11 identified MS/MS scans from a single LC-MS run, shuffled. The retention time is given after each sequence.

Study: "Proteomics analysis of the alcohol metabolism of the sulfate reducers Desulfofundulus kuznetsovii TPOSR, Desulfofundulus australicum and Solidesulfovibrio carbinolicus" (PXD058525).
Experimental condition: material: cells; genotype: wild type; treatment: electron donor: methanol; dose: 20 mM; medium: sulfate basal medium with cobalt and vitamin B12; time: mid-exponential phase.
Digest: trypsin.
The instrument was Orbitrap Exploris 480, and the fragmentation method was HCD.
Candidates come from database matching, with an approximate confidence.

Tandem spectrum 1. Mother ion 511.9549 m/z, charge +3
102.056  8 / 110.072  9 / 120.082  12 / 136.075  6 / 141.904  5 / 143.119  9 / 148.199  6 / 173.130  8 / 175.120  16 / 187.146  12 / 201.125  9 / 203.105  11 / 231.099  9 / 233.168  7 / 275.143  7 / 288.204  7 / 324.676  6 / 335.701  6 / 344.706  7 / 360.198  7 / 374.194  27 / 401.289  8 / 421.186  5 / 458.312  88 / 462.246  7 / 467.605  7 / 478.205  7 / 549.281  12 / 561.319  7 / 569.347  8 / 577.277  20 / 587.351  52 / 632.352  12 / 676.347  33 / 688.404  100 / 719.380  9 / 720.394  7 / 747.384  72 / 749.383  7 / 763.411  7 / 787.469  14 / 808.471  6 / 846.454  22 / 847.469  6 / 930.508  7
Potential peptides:
- DPAHGVVAVTEGILR: 0.99
Peak identities:
- y1, 175.120
- y2, 288.204
- y3, 401.289
- y4, 458.312
- y5, 587.351
- y6, 688.404
- y6++, 344.706
- y7, 787.469
- b4, 421.186
- b5, 478.205
- b6, 577.277
- b7, 676.347
- b8, 747.384
- b8++, 374.194
- b9, 846.454
- y5-H2O, 569.347
- y6-H2O++, 335.701
- a6, 549.281
- VT-CO internal, 173.130
- VT internal, 201.125
- TE-CO internal, 203.105
- TE internal, 231.099
- PAHGV internal, 462.246
- PAHGVV internal, 561.319
- Imm-E, 102.056
- Imm-H, 110.072
Eluted at 33.1 min

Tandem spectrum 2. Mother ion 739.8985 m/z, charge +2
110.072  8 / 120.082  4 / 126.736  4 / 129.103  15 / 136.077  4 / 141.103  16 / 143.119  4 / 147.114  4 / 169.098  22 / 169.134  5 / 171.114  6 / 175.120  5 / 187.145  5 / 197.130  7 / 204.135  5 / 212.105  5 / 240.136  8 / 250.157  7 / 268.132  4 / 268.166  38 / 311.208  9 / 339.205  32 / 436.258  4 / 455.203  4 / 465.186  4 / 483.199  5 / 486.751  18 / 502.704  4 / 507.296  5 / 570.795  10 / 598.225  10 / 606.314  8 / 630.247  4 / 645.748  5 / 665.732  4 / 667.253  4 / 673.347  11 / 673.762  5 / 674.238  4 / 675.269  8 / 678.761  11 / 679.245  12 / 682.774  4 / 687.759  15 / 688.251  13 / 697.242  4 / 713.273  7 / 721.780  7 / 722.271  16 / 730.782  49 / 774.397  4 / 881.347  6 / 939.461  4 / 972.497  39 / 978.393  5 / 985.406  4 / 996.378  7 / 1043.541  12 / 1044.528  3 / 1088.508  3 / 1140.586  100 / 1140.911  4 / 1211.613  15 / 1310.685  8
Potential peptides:
- APVAPAPTTPWNTR: 0.99
Peak identities:
- y1, 175.120
- y5, 673.347
- y6, 774.397
- y8, 972.497
- y8++, 486.751
- y9, 1043.541
- y10, 1140.586
- y10++, 570.795
- y11, 1211.613
- y11++, 606.314
- y12, 1310.685
- b2, 169.098
- b3, 268.166
- b4, 339.205
- b5, 436.258
- b6, 507.296
- b3-H2O, 250.157
- a2, 141.103
- a4, 311.208
- VA-CO internal, 143.119
- PV-CO internal, 169.134
- VA internal, 171.114
- PV internal, 197.130
- APA internal, 240.136
Eluted at 25.0 min

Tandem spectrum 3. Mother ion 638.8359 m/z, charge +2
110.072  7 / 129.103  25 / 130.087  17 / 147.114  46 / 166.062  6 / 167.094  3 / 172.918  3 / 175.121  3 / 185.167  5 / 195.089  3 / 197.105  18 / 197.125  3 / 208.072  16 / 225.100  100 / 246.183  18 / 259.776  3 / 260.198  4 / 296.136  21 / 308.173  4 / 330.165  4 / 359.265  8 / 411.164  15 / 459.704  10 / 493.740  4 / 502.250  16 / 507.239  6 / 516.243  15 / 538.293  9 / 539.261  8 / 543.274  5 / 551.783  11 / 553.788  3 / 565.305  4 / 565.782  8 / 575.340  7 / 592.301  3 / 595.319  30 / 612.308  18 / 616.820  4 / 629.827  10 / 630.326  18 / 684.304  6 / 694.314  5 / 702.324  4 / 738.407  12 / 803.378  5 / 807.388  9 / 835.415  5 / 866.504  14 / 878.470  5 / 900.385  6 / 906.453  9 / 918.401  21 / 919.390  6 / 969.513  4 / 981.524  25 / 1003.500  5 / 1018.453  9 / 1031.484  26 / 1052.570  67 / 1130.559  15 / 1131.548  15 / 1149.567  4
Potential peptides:
- SHADKYTDLVK: 0.99
Peak identities:
- y1, 147.114
- y2, 246.183
- y3, 359.265
- y5, 575.340
- y6, 738.407
- y7, 866.504
- y8, 981.524
- y9, 1052.570
- y10++, 595.319
- b2, 225.100
- b3, 296.136
- b4, 411.164
- b5, 539.261
- b6, 702.324
- b7, 803.378
- b8, 918.401
- b8++, 459.704
- b9, 1031.484
- b9++, 516.243
- b10, 1130.559
- b10++, 565.782
- y1-H2O, 129.103
- y1-NH3, 130.087
- b8-H2O, 900.385
- b9-H2O++, 507.239
- a2, 197.105
- precursor-H2O++, 629.827
- precursor-NH3++, 630.326
- TDL internal, 330.165
- Imm-H, 110.072
Eluted at 14.1 min

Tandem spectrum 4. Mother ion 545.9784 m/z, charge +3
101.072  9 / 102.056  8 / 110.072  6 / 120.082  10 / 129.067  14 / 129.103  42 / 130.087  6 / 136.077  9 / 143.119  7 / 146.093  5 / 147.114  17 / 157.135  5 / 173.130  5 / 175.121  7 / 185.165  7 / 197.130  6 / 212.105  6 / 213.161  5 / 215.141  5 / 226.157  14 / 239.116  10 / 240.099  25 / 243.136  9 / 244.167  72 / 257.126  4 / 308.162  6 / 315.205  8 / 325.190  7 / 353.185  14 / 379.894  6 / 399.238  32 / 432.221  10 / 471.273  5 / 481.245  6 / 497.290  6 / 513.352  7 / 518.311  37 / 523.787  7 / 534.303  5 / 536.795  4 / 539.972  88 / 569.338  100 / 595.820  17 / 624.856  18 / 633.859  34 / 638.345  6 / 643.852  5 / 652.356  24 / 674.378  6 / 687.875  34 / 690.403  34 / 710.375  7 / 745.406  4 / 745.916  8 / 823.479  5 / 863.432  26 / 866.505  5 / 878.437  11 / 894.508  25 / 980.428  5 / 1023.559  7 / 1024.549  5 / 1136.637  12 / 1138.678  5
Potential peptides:
- QQIEPVLRDEIAPK: 0.99
Peak identities:
- y1, 147.114
- y2, 244.167
- y3, 315.205
- y8++, 471.273
- y10++, 569.338
- y11++, 633.859
- y12++, 690.403
- b2, 257.126
- b13++, 745.406
- y1-H2O, 129.103
- y1-NH3, 130.087
- y2-H2O, 226.157
- y11-H2O++, 624.856
- y13-NH3++, 745.916
- b2-H2O, 239.116
- b2-NH3, 240.099
- b3-NH3, 353.185
- b4-H2O, 481.245
- b10-H2O++, 595.820
- b11-H2O++, 652.356
- b12-H2O++, 687.875
- a1, 101.072
- precursor-H2O+++, 539.972
- VL-CO internal, 185.165
- PV internal, 197.130
- VL internal, 213.161
- IE-CO internal, 215.141
- IE internal, 243.136
- Imm-E, 102.056
Eluted at 23.5 min

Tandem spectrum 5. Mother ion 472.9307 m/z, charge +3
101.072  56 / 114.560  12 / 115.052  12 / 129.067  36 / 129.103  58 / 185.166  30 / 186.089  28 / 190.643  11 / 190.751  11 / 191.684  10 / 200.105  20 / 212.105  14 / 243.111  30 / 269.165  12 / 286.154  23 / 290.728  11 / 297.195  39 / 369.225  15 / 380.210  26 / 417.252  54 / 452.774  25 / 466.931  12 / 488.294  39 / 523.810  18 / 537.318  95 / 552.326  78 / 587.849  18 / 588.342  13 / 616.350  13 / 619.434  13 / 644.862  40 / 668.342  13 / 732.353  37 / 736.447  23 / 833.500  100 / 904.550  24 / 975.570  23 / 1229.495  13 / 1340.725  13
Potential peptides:
- GAGGAGAAAPAKPAPPR: 0.99
Peak identities:
- y3, 369.225
- y5, 537.318
- y5++, 269.165
- y7, 736.447
- y8, 833.500
- y8++, 417.252
- y9, 904.550
- y9++, 452.774
- y10, 975.570
- y10++, 488.294
- y11++, 523.810
- y12++, 552.326
- y13++, 587.849
- y14++, 616.350
- y15++, 644.862
- b2, 129.067
- b3, 186.089
- b4, 243.111
- a2, 101.072
- precursor-H2O+++, 466.931
- GG internal, 115.052
- AGA internal, 200.105
- PAK internal, 297.195
Eluted at 9.6 min

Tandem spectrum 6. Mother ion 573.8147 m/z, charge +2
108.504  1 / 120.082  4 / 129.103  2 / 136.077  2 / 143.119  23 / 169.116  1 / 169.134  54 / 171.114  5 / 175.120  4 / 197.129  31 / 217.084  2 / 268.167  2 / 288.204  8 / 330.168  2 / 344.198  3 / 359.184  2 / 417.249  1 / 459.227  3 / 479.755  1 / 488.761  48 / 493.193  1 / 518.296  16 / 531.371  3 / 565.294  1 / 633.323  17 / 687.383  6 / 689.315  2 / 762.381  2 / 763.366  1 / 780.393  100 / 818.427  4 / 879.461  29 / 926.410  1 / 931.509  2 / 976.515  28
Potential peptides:
- GIPVFDTEIR: 0.99
Peak identities:
- y1, 175.120
- y2, 288.204
- y3, 417.249
- y4, 518.296
- y5, 633.323
- y6, 780.393
- y7, 879.461
- y8, 976.515
- y8++, 488.761
- b2, 171.114
- b3, 268.167
- y6-H2O, 762.381
- y6-NH3, 763.366
- y8-H2O++, 479.755
- a2, 143.119
- PV-CO internal, 169.134
- PV internal, 197.129
- DT internal, 217.084
- PVF internal, 344.198
- PVFD internal, 459.227
- FDTE internal, 493.193
- PVFDTE internal, 689.315
- Imm-F, 120.082
Eluted at 31.7 min

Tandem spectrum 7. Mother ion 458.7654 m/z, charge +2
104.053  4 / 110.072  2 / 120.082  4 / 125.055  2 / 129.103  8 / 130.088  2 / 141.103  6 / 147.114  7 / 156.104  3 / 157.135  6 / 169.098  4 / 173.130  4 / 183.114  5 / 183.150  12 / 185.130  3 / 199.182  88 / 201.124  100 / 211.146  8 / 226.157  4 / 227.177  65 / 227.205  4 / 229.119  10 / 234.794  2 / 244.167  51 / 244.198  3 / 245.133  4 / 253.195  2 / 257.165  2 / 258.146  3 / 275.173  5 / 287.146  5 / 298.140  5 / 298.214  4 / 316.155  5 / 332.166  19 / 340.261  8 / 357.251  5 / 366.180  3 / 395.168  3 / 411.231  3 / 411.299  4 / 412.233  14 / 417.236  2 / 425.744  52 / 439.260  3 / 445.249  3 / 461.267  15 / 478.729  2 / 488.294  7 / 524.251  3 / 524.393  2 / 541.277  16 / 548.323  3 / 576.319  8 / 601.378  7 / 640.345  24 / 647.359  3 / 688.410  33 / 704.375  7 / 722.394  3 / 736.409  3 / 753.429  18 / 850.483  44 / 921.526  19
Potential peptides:
- DLSLMIPK: 0.99
Peak identities:
- y1, 147.114
- y2, 244.167
- y3, 357.251
- y4, 488.294
- y5, 601.378
- y6, 688.410
- b2, 229.119
- b3, 316.155
- y1-H2O, 129.103
- y1-NH3, 130.088
- y2-H2O, 226.157
- b3-H2O, 298.140
- b4-H2O, 411.231
- a2, 201.124
- SLM internal, 332.166
- LSLM internal, 445.249
- Imm-M, 104.053
Likely co-fragmented peptide: LLLLAPLVEHQK (3+, m/z 458.63): b2 227.177, y2 275.173, b3 340.261, y3 412.233, y4 541.277, y5 640.345, y6 753.429, y7 850.483, y8 921.526
Eluted at 32.9 min

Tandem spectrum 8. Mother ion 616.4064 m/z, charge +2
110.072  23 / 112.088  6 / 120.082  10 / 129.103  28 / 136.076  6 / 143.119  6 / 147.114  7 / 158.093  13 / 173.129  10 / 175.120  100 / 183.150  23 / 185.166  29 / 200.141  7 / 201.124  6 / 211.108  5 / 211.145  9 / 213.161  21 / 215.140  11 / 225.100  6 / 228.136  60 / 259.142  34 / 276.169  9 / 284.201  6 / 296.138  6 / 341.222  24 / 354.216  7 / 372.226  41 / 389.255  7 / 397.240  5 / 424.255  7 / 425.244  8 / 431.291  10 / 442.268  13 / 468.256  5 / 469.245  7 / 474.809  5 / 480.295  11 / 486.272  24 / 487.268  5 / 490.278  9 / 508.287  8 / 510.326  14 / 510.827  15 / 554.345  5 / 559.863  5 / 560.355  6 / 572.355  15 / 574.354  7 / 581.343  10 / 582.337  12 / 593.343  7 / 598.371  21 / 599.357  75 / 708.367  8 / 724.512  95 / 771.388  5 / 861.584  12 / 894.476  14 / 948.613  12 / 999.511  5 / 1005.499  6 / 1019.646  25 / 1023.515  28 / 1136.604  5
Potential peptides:
- LVASHPLLLLR: 0.90
Peak identities:
- y1, 175.120
- y6, 724.512
- y7, 861.584
- y7++, 431.291
- y8, 948.613
- y8++, 474.809
- y9, 1019.646
- y9++, 510.326
- y10++, 559.863
- b2, 213.161
- b3, 284.201
- b5, 508.287
- y1-NH3, 158.093
- b5-H2O, 490.278
- a2, 185.166
- a5, 480.295
- ASH internal, 296.138
- Imm-H, 110.072
- Imm-R-NH3, 112.088
- y9++ iso1, 510.827
Eluted at 28.2 min

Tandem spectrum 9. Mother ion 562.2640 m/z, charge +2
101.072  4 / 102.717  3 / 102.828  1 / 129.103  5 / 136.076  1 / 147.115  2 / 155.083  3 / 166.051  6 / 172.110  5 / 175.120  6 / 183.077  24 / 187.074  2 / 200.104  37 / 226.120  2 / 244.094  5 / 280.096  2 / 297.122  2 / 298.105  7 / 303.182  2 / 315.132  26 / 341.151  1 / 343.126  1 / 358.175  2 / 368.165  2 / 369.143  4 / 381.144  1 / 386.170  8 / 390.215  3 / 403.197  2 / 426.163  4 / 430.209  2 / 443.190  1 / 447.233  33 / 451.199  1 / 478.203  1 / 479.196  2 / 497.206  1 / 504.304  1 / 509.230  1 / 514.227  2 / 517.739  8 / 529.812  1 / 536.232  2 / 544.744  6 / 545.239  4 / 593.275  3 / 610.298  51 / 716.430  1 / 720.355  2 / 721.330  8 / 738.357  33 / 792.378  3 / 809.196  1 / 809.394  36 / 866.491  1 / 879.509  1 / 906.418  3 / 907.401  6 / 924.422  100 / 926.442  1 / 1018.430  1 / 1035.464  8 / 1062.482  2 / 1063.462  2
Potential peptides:
- AQDAQYGSQR: 0.99
Peak identities:
- y1, 175.120
- y2, 303.182
- y3, 390.215
- y4, 447.233
- y5, 610.298
- y6, 738.357
- y7, 809.394
- y8, 924.422
- b2, 200.104
- b3, 315.132
- b4, 386.170
- b5, 514.227
- y4-NH3, 430.209
- y5-NH3, 593.275
- y6-NH3, 721.330
- y8-H2O, 906.418
- y8-NH3, 907.401
- y9-NH3, 1035.464
- y9-H2O++, 517.739
- b2-NH3, 183.077
- b3-H2O, 297.122
- b3-NH3, 298.105
- b4-NH3, 369.143
- b5-NH3, 497.206
- a2, 172.110
- a4, 358.175
- DA internal, 187.074
- QD internal, 244.094
- QDAQ internal, 443.190
- Imm-Q, 101.072
- Imm-Y, 136.076
Eluted at 8.3 min

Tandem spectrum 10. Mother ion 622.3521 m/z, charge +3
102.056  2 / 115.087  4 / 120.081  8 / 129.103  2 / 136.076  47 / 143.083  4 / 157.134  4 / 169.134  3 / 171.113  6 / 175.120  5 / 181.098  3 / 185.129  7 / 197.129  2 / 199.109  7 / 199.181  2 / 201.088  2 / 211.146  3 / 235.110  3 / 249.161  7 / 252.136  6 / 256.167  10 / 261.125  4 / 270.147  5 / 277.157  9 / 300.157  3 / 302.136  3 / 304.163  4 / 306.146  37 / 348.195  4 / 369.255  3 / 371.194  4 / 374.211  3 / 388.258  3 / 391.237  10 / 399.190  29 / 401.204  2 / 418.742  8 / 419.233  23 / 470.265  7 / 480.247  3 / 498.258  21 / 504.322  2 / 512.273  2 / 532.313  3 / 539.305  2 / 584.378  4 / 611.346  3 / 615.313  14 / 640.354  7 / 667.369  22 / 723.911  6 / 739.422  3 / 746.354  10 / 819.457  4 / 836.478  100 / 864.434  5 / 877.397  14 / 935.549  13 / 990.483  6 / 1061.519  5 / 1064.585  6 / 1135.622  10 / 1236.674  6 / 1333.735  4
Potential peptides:
- AAYLIPTAEVPVTNLHR: 0.99
Peak identities:
- y1, 175.120
- y4, 539.305
- y5, 640.354
- y6, 739.422
- y7, 836.478
- y7++, 418.742
- y8, 935.549
- y9, 1064.585
- y10, 1135.622
- y11, 1236.674
- y12, 1333.735
- y12++, 667.369
- y13++, 723.911
- b2, 143.083
- b3, 306.146
- b4, 419.233
- b5, 532.313
- y7-NH3, 819.457
- a2, 115.087
- a4, 391.237
- a5, 504.322
- VP-CO internal, 169.134
- PT-CO internal, 171.113
- PT-H2O internal, 181.098
- VP internal, 197.129
- PT internal, 199.109
- AE internal, 201.088
- IP internal, 211.146
- AY internal, 235.110
- YL-CO internal, 249.161
- PTA-H2O internal, 252.136
- PTA internal, 270.147
- YL internal, 277.157
- AEV internal, 300.157
- TAE internal, 302.136
- AYL internal, 348.195
- PTAE internal, 399.190
- TAEV internal, 401.204
- PTAEV internal, 498.258
- Imm-E, 102.056
- Imm-Y, 136.076
Likely co-fragmented peptide: LAALMMPVDER (2+, m/z 623.32): b2 185.129, b3 256.167, y2 304.163, b4 369.255, y5 615.313, y6 746.354, y7 877.397, y8 990.483, y9 1061.519
Eluted at 30.0 min

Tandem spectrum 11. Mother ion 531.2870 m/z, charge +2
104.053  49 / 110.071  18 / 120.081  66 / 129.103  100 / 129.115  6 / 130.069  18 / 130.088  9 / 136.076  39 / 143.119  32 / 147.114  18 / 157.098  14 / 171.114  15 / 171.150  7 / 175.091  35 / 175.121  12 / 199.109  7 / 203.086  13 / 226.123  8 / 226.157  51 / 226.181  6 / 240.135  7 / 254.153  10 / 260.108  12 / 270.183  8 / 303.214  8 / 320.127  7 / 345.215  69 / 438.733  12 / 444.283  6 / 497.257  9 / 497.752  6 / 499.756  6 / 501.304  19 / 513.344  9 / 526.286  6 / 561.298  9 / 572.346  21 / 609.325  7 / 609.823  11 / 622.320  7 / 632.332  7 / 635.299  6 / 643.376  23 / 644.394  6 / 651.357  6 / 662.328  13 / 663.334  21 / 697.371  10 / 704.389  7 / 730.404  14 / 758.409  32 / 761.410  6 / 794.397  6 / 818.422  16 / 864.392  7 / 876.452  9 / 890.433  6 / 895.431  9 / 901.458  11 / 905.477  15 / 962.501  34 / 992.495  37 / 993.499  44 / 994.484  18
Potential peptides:
- VGFDAAGVPTK: 0.99
Peak identities:
- y1, 147.114
- y3, 345.215
- y4, 444.283
- y5, 501.304
- y6, 572.346
- y7, 643.376
- y8, 758.409
- y9, 905.477
- y10, 962.501
- b2, 157.098
- y1-NH3, 130.088
- a2, 129.103
- GVP internal, 254.153
- GFD internal, 320.127
- Imm-F, 120.081
Eluted at 21.6 min